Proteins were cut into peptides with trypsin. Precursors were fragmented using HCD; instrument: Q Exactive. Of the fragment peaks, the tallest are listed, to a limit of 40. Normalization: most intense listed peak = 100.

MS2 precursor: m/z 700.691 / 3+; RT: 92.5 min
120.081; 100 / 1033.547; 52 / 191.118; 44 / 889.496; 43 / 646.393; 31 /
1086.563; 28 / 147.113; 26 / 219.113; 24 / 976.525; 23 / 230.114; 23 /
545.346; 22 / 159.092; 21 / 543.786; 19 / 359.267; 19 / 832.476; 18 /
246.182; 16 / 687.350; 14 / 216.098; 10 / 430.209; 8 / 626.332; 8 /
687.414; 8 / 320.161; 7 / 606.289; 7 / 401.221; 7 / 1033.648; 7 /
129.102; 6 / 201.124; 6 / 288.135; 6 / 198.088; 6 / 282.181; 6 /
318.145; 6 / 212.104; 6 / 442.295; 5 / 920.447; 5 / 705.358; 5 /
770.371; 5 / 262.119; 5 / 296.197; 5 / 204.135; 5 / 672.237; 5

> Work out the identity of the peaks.
147.113 (y1 +K), 246.182 (y2 +V), 359.267 (y3 +L), 545.346 (y4 +W), 646.393 (y5 +T), 832.476 (y6 +W), 889.496 (y7 +G), 976.525 (y8 +S), 1033.547 (y9 +G), 219.113 (b2 +AF), 320.161 (b3 +T), 606.289 (b6 +QSA), 705.358 (b7 +V), 920.447 (b9 +TN), 129.102 (y1-H2O), 430.209 (b4-H2O), 687.350 (b7-H2O), 191.118 (a2), 198.088 (int. QS-H2O), 201.124 (int. VT), 212.104 (int. TQ-H2O), 216.098 (int. QS), 230.114 (int. TQ), 262.119 (int. NF), 288.135 (int. WT), 401.221 (int. TWL), 120.081 (imm. F), 159.092 (imm. W)

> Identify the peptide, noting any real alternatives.
AFTQSAVTNFGSGWTWLVK (0.99)

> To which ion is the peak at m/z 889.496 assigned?
At m/z 889.496: y7, corresponding to the last 7 residues (GWTWLVK), charge 1+.

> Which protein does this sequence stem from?
Superoxide dismutase (THSYN_22720, A0A2K8UD25), residues 110 to 128.

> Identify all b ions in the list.
b2, b3, b6, b7 and b9.